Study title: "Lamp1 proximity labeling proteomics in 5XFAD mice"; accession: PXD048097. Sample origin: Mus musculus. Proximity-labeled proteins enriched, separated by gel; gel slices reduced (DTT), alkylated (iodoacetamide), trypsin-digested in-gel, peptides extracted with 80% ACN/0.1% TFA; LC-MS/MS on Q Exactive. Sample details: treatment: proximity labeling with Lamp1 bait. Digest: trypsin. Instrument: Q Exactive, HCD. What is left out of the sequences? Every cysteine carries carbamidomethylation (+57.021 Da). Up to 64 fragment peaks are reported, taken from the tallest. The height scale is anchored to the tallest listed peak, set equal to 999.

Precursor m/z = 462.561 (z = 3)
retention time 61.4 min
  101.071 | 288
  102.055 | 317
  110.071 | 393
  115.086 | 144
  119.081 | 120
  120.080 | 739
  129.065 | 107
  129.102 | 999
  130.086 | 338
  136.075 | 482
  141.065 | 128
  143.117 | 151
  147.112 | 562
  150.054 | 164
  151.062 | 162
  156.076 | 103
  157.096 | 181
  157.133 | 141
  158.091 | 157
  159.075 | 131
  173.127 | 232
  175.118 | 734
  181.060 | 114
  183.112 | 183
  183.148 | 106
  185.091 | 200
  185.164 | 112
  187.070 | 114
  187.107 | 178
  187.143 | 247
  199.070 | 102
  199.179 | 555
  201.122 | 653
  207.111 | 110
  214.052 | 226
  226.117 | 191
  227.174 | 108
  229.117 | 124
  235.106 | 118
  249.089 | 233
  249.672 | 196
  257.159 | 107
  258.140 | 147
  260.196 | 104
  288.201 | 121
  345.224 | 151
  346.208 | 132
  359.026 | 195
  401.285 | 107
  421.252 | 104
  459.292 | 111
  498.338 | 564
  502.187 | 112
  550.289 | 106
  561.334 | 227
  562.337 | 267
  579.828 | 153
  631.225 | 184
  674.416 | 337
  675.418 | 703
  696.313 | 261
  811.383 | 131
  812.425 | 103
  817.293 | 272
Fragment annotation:
m/z 175.118: y1
m/z 498.338: y4
m/z 102.055: Imm-E
m/z 817.293: b7
m/z 249.672: y4++
m/z 631.225: b5
m/z 158.091: y1-NH3
m/z 288.201: y2
m/z 502.187: b4
m/z 401.285: y3
Peptide candidates: {"DRDDEEGAPLLR": 0.99}
Elemental formula: C56H92N18O23 | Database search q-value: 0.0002 | Source protein: H(+)/Cl(-) exchange transporter 7 (Clcn7, O70496) | Location: 14-25 | Organism: Mus musculus | Precursor neutral mass: 1384.661 Da | Order taken from the database: D1-D4, E6-G7